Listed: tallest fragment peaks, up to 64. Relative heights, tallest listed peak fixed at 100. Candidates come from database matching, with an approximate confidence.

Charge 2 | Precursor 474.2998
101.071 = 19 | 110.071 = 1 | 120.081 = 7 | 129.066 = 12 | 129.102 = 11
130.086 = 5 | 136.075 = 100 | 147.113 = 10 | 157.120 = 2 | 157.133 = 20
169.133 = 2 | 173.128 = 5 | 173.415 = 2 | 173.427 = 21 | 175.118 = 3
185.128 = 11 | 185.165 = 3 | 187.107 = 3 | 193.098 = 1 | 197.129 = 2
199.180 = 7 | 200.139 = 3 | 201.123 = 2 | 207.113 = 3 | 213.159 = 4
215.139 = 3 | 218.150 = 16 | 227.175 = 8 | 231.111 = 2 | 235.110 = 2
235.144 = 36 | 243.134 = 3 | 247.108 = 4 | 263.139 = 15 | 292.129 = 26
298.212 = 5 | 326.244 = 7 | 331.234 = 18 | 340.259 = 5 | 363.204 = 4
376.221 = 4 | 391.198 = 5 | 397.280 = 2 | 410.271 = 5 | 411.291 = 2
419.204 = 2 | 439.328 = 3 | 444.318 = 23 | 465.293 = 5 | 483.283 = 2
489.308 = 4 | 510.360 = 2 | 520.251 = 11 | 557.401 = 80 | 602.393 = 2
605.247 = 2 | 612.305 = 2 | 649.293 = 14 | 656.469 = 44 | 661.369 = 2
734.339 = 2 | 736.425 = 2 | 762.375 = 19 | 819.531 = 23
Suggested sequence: GAYVILLAK (confidence 99%)
Molecular formula: C46H78N10O11; Monoisotopic mass: 946.5852 Da; Precursor mass error: -0.1 ppm; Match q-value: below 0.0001; Precursor neutral mass: 946.585 Da
Annotation:
101.071: a2
129.066: b2
129.102: y1-H2O
130.086: y1-NH3
136.075: immonium Y
147.113: y1
157.133: int LA-CO
185.128: int LA
185.165: int VI-CO
199.180: int IL-CO
200.139: y2-H2O
201.123: y2-NH3
213.159: int VI
218.150: y2
227.175: int IL
235.144: int YV-CO
263.139: int YV
292.129: b3
298.212: int LLA
326.244: int VIL
331.234: y3
340.259: int ILL
363.204: a4
376.221: int YVI
391.198: b4
410.271: y7++
439.328: int VILL
444.318: y4
465.293: precursor-H2O++
489.308: int YVIL
557.401: y5
656.469: y6
819.531: y7

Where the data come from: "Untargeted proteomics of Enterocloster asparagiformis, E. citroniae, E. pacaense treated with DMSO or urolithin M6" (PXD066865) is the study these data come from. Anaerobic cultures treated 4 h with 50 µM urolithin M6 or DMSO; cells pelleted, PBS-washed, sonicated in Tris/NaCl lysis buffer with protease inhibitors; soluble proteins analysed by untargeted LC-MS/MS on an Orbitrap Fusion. The sample: material: cell lysate; treatment: vehicle (DMSO); time: 4 h. Proteolysis was carried out with trypsin. Acquisition was done on Orbitrap Fusion.